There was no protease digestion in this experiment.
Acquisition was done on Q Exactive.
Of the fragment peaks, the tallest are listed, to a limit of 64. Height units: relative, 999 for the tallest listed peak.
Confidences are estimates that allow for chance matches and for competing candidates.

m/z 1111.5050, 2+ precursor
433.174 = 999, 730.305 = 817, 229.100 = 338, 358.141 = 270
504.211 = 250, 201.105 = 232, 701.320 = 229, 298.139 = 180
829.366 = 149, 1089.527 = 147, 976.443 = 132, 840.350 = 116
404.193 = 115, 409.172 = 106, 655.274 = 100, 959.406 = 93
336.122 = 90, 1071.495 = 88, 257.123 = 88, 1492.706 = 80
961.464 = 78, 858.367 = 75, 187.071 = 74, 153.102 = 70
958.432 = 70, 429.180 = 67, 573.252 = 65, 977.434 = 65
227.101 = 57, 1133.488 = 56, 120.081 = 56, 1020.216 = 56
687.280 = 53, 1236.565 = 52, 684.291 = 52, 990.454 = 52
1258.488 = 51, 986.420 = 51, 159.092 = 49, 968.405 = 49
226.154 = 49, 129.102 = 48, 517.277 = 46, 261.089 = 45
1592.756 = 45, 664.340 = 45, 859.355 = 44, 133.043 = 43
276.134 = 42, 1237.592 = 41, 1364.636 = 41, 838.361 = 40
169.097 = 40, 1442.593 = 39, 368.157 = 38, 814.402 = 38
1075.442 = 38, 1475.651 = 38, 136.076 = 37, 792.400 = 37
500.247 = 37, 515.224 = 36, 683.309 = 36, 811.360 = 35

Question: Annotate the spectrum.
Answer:
  336.122 y3
  433.174 y4
  504.211 y5
  730.305 y7
  858.367 y8
  986.420 y9
  1133.488 y10
  573.252 b5
  829.366 b7
  976.443 b8
  1089.527 b9
  1364.636 b11
  1492.706 b12
  187.071 y2-H2O
  840.350 y8-H2O
  968.405 y9-H2O
  683.309 b6-H2O
  684.291 b6-NH3
  811.360 b7-H2O
  958.432 b8-H2O
  959.406 b8-NH3
  1071.495 b9-H2O
  169.097 internal AP
  201.105 internal PM-CO
  227.101 internal PE
  229.100 internal PM
  257.123 internal QQ
  261.089 internal ME
  276.134 internal QF
  298.139 internal PEA
  358.141 internal PME
  404.193 internal QQF
  429.180 internal EAPM
  517.277 internal QQFI
  655.274 internal PEAPME
  120.081 Imm-F

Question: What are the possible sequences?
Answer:
  VDETQQQFIFQQPEAPMEG (prob. 0.99)

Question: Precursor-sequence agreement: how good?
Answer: m/z (calc) = 1111.5072; error = -1.9 ppm.

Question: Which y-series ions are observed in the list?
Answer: y3, y4, y5, y7, y8, y9 and y10.

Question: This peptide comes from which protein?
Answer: Importin subunit alpha-7 (KPNA6, O60684, Homo sapiens), residues 515 to 533; number of other genes with the same peptide: 1.